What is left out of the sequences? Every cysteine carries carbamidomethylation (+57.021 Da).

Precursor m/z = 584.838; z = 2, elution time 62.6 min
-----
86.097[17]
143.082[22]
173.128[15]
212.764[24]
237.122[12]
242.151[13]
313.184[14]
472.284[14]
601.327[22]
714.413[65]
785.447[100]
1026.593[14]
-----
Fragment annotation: 472.284 [y4], 601.327 [y5 +E], 714.413 [y6 +L], 785.447 [y7 +A], 1026.593 [y10 +AGL], 143.082 [b2 +AA], 242.151 [int AGL], 313.184 [int AAGL], 86.097 [immonium L/I]
Putative IDs:
1. AAAGLALEVTPR | 90%
Modifications: none | Molecular formula: C51H89N15O16 | Calculated mass: 1167.6612 Da | Explained intensity: 84% | Residues whose order the peaks leave open: A3-L5, V9-R12

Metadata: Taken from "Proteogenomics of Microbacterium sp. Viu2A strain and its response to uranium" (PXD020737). Organism of origin: Microbacterium sp. The sample: strain: Viu2A. Protease for the digest: trypsin. For these measurements the instrument was Q Exactive HF.